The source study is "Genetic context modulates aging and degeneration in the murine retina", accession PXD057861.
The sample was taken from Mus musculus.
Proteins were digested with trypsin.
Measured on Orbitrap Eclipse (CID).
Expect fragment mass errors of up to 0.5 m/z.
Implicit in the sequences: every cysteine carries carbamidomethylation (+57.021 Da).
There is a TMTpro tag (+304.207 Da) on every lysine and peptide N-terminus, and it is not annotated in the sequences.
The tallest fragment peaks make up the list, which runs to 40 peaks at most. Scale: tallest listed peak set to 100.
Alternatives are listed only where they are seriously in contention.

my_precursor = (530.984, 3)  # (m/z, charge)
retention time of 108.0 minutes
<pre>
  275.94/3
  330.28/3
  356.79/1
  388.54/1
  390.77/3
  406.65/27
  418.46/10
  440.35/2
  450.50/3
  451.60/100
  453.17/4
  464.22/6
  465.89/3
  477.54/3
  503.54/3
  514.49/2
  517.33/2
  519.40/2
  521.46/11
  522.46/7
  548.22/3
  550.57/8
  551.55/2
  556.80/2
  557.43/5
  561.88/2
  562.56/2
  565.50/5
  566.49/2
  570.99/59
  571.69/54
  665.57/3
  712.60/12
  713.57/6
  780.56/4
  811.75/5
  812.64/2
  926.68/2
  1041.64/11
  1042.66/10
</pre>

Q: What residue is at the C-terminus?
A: K (lysine).

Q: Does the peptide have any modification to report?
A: No.

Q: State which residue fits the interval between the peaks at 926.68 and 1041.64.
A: Between the peaks lies a gap of 114.96, matching aspartate (D), for which the residue mass is 115.03.

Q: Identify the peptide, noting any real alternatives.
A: FIFVDDVK
Match probability: 0.99

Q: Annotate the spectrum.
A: y2 2+ 275.94 | y4 2+ 390.77 | b4 2+ 406.65 | y5 2+ 440.35 | y1 451.60 | b6 2+ 521.46 | y2 550.57 | y2 isotope 551.55 | b2 565.50 | b2 isotope 566.49 | y3 665.57 | b3 712.60 | b3 isotope 713.57 | y4 780.56 | b4 811.75 | b4 isotope 812.64 | b5 926.68 | b6 1041.64 | b6 isotope 1042.66

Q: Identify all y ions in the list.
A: y1, y2, y3, y4 and y5.

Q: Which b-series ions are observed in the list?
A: b2, b3, b4, b5 and b6.

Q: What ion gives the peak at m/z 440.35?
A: The ion y5 2+ accounts for m/z 440.35: the last 5 residues (VDDVK), charge 2+.

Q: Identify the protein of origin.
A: Secernin-1 (Scrn1, Q9CZC8), residues 308 to 315.